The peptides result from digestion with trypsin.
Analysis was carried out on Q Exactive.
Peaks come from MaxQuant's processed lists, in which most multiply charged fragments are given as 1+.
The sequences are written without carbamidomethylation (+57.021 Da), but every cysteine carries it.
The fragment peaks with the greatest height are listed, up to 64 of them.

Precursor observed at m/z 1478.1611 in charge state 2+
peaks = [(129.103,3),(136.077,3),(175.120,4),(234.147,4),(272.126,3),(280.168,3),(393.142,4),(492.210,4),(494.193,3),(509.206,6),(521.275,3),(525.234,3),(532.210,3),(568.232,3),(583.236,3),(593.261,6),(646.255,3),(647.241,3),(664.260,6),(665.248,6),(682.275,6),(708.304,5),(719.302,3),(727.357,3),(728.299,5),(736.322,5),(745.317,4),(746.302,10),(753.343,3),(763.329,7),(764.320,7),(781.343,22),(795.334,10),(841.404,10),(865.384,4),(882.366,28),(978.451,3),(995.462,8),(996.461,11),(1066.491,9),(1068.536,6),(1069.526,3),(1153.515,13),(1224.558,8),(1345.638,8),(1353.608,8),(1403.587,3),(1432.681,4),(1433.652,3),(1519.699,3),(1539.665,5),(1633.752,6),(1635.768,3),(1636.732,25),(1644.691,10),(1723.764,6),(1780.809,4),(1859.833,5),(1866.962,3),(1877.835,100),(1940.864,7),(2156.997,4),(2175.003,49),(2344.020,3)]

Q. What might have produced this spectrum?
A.
1. TSTYDNVPSLPGSPGEEASALSSQACDSK: high

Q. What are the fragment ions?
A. 234.147 (y2), 509.206 (y4), 708.304 (y6), 795.334 (y7), 882.366 (y8), 995.462 (y9), 1066.491 (y10), 1153.515 (y11), 1224.558 (y12), 1353.608 (y13), 1539.665 (y15), 1636.732 (y16), 1723.764 (y17), 1780.809 (y18), 1877.835 (y19), 2175.003 (y22), 568.232 (b5), 682.275 (b6), 781.343 (b7), 129.103 (y1-H2O), 1859.833 (y19-H2O), 2156.997 (y22-H2O), 272.126 (b3-H2O), 664.260 (b6-H2O), 665.248 (b6-NH3), 763.329 (b7-H2O), 764.320 (b7-NH3), 753.343 (a7), 393.142 (internal YDN), 492.210 (internal YDNV), 494.193 (internal TYDN), 525.234 (internal PGSPGE), 136.077 (immonium Y)

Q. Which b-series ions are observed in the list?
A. b5, b6 and b7.

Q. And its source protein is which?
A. Rho GTPase-activating protein 25 (ARHGAP25, P42331), residues 499 to 527.